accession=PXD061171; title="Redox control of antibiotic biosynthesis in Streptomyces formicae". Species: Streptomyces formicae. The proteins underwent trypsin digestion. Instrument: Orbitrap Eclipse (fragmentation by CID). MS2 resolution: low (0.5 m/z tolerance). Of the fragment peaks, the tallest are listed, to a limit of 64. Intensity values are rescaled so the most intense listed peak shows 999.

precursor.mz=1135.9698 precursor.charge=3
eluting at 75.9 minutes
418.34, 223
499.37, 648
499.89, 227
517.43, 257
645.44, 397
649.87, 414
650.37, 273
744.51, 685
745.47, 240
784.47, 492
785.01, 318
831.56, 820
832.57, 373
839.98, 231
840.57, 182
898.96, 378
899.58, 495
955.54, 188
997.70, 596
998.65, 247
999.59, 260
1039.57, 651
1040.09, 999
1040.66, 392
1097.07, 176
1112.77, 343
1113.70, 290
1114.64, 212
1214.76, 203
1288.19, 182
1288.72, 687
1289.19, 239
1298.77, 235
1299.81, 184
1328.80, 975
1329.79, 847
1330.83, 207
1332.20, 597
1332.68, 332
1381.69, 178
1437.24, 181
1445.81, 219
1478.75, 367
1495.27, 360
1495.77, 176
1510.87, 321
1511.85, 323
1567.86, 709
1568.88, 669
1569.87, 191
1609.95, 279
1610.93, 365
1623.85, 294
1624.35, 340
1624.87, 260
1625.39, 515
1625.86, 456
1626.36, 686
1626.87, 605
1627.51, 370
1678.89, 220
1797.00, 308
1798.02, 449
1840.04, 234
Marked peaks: 418.34 = b1, 499.37 = b2-H2O or y4++, 517.43 = b2, 645.44 = b3, 649.87 = y6++, 744.51 = b4, 745.47 = b4 isotope, 784.47 = y9++, 831.56 = b5, 832.57 = b5 isotope, 955.54 = y12++, 997.70 = y4, 998.65 = y4 isotope, 999.59 = b7, 1039.57 = y14++, 1097.07 = y15++, 1112.77 = y5, 1214.76 = b9, 1288.19 = y19++, 1298.77 = y6, 1299.81 = y6 isotope, 1328.80 = b10, 1329.79 = b10 isotope, 1332.20 = y20++, 1381.69 = y21++, 1495.27 = y23++, 1510.87 = y8, 1511.85 = y8 isotope, 1567.86 = y9, 1568.88 = y9 isotope, 1609.95 = b13, 1678.89 = y10-NH3, 1797.00 = y11
Sequences that fit:
1. (tmtpro)-LVQVSPANTNPALTQGPDWN(deam)GGK(tmtpro)K(tmtpro)	0.95
Modifications: a TMTpro tag on the N-terminus, deamidation on N20, a TMTpro tag on K23 and a TMTpro tag on K24
Calculated mass: 3404.8874 Da
Error: +0.1 ppm
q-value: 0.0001
Protein's organism: Streptomyces formicae
Neutral mass: 3404.888 Da
Order not shown by the fragments: P6-A7, N8-T9, P11-A12, T14-Q15, P17-D18, G21-K24